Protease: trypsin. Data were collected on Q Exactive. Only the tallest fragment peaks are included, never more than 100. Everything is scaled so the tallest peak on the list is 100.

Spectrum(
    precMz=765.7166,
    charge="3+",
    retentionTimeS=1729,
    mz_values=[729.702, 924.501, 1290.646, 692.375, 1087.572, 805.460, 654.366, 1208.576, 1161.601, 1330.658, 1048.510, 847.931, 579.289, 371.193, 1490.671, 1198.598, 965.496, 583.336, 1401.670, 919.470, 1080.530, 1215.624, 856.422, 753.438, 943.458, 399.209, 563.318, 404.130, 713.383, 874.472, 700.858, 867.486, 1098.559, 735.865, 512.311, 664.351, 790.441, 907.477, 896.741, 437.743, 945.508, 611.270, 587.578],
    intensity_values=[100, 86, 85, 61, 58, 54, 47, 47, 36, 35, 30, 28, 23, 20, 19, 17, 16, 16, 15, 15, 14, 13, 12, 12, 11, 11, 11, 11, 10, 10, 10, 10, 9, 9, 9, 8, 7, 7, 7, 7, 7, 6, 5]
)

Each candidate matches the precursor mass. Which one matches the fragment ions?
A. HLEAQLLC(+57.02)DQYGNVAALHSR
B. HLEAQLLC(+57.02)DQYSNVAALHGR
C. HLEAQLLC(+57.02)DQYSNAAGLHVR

The answer is A.

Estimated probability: 99%
Fragment annotation:
* 399.209 = y3
* 579.289 = b5
* 583.336 = y5
* 654.366 = y6
* 692.375 = b6
* 753.438 = y7
* 805.460 = b7
* 867.486 = y8
* 907.477 = y9-17
* 924.501 = y9
* 965.496 = b8
* 1080.530 = b9
* 1087.572 = y10
* 1198.598 = y11-17
* 1208.576 = b10
* 1215.624 = y11
* 1330.658 = y12
* 1490.671 = y13